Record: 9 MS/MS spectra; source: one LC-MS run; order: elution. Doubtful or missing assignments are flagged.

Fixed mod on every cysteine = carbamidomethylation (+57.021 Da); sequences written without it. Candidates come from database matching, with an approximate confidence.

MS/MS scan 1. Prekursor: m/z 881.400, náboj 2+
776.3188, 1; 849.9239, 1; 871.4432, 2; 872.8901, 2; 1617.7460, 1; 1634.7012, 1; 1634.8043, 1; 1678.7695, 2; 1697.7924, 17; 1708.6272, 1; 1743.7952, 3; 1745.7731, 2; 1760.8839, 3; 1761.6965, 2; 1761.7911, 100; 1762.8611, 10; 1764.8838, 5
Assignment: M[Oxidation]QQKEDDHLAQM[Oxidation]QK
Confidence in the match: 0.60
Observed mass: 1760.785 Da
Annotated peaks:
mz,ion
1761.7911,precursor
872.8901,precursor-NH3++
871.4432,y(7)
776.3188,b(6)

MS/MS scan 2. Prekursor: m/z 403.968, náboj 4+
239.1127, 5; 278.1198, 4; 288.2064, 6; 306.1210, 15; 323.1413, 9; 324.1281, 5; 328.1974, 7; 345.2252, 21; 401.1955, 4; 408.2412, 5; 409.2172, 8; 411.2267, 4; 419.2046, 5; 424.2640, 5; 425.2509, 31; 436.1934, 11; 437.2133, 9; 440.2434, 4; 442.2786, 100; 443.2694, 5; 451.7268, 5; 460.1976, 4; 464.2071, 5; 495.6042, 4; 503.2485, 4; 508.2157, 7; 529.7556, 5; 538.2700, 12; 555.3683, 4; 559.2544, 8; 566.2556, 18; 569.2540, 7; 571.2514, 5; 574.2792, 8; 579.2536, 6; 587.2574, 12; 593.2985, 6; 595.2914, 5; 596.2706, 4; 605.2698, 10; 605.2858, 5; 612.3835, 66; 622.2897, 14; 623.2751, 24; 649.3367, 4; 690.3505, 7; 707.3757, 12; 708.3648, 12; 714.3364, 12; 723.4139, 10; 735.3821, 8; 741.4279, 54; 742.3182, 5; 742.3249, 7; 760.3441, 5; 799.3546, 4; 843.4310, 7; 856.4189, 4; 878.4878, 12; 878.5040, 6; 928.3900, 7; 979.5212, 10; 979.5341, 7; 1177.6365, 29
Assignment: LQGHPTTHEGLPGIR
Confidence in the match: 0.99
Molecular formula: C70H113N23O21; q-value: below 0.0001; Observed mass: 1611.843 Da
Annotated peaks:
mz,ion
442.2786,y(4)
612.3835,y(6)
741.4279,y(7)
425.2509,y(4)-NH3
1177.6365,y(11)
345.2252,y(3)
566.2556,internal PTTHE
878.4878,y(8)
723.4139,y(7)-H2O
437.2133,internal HPTT
735.3821,b(7)
328.1974,y(3)-NH3
979.5341,y(9)
288.2064,y(2)
239.1127,internal TH
419.2046,b(4)-NH3
529.7556,b(10)++
649.3367,y(12)-NH3++
555.3683,y(5)

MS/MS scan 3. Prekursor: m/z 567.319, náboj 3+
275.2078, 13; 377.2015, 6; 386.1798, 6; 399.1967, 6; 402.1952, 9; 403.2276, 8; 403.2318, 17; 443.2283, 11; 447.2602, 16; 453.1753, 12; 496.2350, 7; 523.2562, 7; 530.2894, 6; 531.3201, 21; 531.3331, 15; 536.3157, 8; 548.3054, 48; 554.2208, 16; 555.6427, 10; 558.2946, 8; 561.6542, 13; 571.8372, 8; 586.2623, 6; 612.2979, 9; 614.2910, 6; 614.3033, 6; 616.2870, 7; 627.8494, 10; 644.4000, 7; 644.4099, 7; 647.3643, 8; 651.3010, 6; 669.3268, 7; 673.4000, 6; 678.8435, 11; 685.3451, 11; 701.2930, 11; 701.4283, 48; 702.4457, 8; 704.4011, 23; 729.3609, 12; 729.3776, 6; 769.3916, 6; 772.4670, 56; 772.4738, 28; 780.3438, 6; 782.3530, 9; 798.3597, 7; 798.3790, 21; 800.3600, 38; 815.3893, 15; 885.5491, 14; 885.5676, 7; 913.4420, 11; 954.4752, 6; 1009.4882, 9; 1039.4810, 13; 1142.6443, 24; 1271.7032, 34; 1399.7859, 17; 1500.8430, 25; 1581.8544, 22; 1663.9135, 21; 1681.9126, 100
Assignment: QATKEAGEIAGLKVER
Confidence in the match: 0.99
Molecular formula: C72H126N22O25; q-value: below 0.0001; Protein match: Chaperone protein DnaK (dnaK, A0A3M7LBM4); Observed mass: 1698.935 Da
Annotated peaks:
mz,ion
772.4670,y(7)
701.4283,y(6)
1271.7032,y(12)
1500.8430,y(14)
1142.6443,y(11)
531.3201,y(4)
403.2318,y(3)
1399.7859,y(13)
815.3893,b(8)
885.5491,y(8)
627.8494,y(12)-NH3++
612.2979,b(6)-NH3
571.8372,y(11)++
536.3157,y(10)++
558.2946,b(5)
669.3268,b(7)-NH3
644.4099,y(5)
798.3597,b(8)-NH3
399.1967,b(8)-H2O++

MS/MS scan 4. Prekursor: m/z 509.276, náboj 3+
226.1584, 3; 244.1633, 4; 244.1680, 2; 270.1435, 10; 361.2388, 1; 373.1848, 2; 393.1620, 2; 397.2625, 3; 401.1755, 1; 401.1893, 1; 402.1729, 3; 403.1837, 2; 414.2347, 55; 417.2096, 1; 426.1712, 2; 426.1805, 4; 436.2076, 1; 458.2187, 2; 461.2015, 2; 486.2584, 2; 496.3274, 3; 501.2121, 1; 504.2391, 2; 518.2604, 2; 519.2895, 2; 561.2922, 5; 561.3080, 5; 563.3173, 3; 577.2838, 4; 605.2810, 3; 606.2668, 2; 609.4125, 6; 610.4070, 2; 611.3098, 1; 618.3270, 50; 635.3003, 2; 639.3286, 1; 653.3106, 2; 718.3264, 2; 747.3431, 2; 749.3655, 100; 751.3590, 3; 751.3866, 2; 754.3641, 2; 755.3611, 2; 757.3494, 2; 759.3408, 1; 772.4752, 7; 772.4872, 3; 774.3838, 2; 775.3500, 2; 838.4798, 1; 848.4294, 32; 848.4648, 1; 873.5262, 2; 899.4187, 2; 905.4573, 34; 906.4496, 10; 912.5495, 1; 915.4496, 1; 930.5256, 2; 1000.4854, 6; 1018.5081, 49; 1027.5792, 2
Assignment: THYPPGTYLVHLK
Confidence in the match: 0.90
Molecular formula: C73H108N18O18; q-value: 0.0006; Protein match: T9SS C-terminal target domain-containing protein (D1632_01235, A0A3M7LGC4); Observed mass: 1524.806 Da
Annotated peaks:
mz,ion
772.4752,y(6)
609.4125,y(5)
397.2625,y(3)
496.3274,y(4)
402.1729,b(3)
930.5256,y(8)
899.4187,b(8)-H2O
873.5262,y(7)
1027.5792,y(9)
653.3106,b(6)
635.3003,b(6)-H2O
754.3641,b(7)
912.5495,y(8)-H2O

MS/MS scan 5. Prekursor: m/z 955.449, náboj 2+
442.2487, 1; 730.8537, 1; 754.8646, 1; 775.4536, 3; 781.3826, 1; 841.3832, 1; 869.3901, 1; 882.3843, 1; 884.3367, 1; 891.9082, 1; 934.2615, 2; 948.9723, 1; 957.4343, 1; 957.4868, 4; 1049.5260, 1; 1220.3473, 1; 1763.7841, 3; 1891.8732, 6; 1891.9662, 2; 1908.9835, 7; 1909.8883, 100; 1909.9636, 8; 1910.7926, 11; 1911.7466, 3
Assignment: AYNTFGDDHNPDRLFK
Confidence in the match: 0.90
Molecular formula: C85H120N24O27; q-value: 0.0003; Observed mass: 1908.883 Da
Annotated peaks:
mz,ion
1909.8883,precursor
1763.7841,b(15)
775.4536,y(6)
882.3843,b(15)++
730.8537,y(12)++
884.3367,b(8)
781.3826,y(13)++

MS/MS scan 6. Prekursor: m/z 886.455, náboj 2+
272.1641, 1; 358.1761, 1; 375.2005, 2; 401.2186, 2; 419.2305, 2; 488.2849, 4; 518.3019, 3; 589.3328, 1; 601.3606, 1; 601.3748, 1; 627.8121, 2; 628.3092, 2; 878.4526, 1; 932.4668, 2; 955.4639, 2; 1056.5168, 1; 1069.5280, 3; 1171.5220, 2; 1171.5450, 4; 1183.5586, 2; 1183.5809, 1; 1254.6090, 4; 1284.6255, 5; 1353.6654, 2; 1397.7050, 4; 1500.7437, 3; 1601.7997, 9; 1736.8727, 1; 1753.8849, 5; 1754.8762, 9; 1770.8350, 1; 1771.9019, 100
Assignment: AVTFVANHDTDIINNK
Confidence in the match: 0.99
Molecular formula: C77H122N22O26; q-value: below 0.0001; Protein match: Alpha-amylase (D1632_16095, A0A3M7LA46); Observed mass: 1770.895 Da
Annotated peaks:
mz,ion
1771.9019,precursor
1601.7997,y(14)
1284.6255,b(12)
1397.7050,b(13)
1171.5450,b(11)
1254.6090,y(11)
488.2849,y(4)
1500.7437,y(13)
518.3019,b(5)
1069.5280,y(9)
375.2005,y(3)
419.2305,b(4)
1353.6654,y(12)
401.2186,b(4)-H2O
932.4668,y(8)
628.3092,y(11)++ isotope
955.4639,b(9)
627.8121,y(11)++
601.3606,y(5)
589.3328,b(6)
1056.5168,b(10)
358.1761,y(3)-NH3
272.1641,b(3)
1183.5809,y(10)

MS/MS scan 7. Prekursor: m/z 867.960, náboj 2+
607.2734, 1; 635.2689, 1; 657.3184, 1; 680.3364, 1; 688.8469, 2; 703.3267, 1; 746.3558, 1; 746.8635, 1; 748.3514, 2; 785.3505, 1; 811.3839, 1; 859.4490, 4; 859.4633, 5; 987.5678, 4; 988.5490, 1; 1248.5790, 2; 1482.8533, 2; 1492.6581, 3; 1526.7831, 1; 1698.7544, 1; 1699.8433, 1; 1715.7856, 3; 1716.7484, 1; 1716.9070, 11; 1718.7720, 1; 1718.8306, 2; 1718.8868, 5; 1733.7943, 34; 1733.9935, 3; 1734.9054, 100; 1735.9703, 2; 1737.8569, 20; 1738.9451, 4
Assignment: EAGYDVIKTQIINDR
Confidence in the match: 0.60
Observed mass: 1733.905 Da
Annotated peaks:
mz,ion
1734.9054,precursor
859.4633,y(7)
859.4490,precursor-NH3++
987.5678,y(8)
748.3514,b(7)
635.2689,b(6)
607.2734,a(6)

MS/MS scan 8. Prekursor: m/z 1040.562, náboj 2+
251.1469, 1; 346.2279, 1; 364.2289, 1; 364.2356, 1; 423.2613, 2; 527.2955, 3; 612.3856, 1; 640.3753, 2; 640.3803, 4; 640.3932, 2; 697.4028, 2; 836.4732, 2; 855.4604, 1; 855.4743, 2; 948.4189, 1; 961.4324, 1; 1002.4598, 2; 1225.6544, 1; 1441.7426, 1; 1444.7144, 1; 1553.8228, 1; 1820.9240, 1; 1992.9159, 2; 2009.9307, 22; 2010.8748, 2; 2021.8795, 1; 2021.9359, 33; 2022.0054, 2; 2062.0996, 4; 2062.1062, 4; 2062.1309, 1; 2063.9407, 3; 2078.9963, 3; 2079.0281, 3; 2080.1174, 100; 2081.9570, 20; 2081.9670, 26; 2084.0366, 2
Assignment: HILYIGGTPYESNIVYLK
Confidence in the match: 0.90
Molecular formula: C99H150N22O27; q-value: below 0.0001; Observed mass: 2079.109 Da
Annotated peaks:
mz,ion
2080.1174,precursor
640.3803,b(5)
527.2955,b(4)
697.4028,b(6)
423.2613,y(3)
855.4743,b(8)
1820.9240,b(16)
1225.6544,y(10)
1553.8228,y(14)
612.3856,a(5)
364.2356,b(3)
346.2279,b(3)-H2O
251.1469,b(2)

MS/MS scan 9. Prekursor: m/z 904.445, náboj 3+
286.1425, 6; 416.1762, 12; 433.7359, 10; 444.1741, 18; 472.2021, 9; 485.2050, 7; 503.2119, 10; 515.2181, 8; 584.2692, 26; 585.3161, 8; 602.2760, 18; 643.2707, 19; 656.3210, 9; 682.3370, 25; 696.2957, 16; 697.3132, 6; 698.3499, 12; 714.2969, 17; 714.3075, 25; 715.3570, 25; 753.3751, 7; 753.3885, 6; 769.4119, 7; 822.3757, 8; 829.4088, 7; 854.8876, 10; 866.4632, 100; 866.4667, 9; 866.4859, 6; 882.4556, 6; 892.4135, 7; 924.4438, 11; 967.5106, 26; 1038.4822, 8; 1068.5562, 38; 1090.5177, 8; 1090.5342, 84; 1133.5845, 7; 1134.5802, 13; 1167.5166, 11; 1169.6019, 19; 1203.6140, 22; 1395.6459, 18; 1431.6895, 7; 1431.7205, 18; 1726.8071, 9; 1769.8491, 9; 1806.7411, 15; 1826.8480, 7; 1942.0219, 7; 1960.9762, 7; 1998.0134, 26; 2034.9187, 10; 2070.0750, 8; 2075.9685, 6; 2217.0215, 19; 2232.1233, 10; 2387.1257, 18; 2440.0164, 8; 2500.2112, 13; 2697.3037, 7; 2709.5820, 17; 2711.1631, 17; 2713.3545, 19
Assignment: DGDGVAQAPINELDFTTTPIYSTGTK
Confidence in the match: 0.99
Molecular formula: C118H183N29O44; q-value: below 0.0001; Protein match: DUF6089 domain-containing protein (D1632_00630, A0A3M7LG67); Observed mass: 2710.313 Da
Annotated peaks:
mz,ion
866.4632,y(8)
1090.5342,y(20)-NH3++
1068.5562,y(10)
1998.0134,y(18)
967.5106,y(9)
714.3075,b(8)
1203.6140,y(23)-H2O++
1169.6019,y(11)
643.2707,b(7)
1395.6459,b(14)
444.1741,b(5)
696.2957,b(8)-H2O
1134.5802,y(21)++
416.1762,a(5)
924.4438,b(10)
1167.5166,b(12)
433.7359,y(8)++
472.2021,internal NELD
1726.8071,b(17)-H2O
1769.8491,y(16)-H2O
656.3210,y(6)
1038.4822,b(11)
515.2181,b(6)
585.3161,y(11)++
769.4119,y(7)
1431.6895,y(13)

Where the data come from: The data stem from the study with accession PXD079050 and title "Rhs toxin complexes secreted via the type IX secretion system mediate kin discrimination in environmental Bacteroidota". Organism of origin: Chryseobacterium nematophagum. The sample: material: culture supernatant (secreted proteins); time: overnight culture; extract: TCA precipitation. Digestion of the proteins employed trypsin. Mass spectrometer used: timsTOF HT.